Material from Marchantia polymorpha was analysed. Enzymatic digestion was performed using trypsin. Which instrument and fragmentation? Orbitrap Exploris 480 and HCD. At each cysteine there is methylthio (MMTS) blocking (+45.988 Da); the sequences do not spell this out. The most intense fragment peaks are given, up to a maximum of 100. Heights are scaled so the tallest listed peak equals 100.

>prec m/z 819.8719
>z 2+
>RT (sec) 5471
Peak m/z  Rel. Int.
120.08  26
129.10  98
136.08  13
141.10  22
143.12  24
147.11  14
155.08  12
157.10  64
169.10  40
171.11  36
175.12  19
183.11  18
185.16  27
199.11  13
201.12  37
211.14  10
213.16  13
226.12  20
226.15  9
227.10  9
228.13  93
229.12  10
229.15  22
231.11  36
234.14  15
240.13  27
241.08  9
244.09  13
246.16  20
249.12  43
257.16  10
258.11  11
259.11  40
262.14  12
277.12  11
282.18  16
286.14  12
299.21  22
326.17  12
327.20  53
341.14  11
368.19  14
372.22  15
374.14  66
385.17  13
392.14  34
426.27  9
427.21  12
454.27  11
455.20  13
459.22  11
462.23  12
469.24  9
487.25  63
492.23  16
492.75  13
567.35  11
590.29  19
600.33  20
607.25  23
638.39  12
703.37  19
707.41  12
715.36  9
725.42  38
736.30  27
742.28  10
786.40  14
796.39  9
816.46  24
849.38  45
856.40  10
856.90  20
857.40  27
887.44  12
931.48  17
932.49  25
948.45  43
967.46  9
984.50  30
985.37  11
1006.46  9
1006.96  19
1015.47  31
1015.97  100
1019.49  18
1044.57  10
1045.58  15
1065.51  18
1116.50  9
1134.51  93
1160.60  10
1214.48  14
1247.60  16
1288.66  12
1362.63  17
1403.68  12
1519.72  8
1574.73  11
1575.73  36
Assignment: EFDIN[Deamidated]AVLEDEESK, almost certain
Modifications: deamidation on N5; Molecular formula: C70H107N15O30; Theoretical neutral mass: 1637.7308 Da; Error: -1.0 ppm; Explained intensity: 30%; Protein's organism: Marchantia polymorpha; Observed mass: 1637.729 Da
Explained peaks: 120.08 [imm(F)], 129.10 [y1-H2O], 147.11 [y1], 234.14 [y2], 249.12 [a2], 259.11 [b2-H2O], 277.12 [b2], 286.14 [internal-N[Deamidated]AV], 374.14 [b3-H2O], 392.14 [b3], 492.23 [y4], 607.25 [y5], 736.30 [y6], 849.38 [y7], 948.45 [y8], 1015.47 [b9-NH3], 1019.49 [y9], 1116.50 [y10-H2O], 1134.51 [y10], 1247.60 [y11], 1362.63 [y12]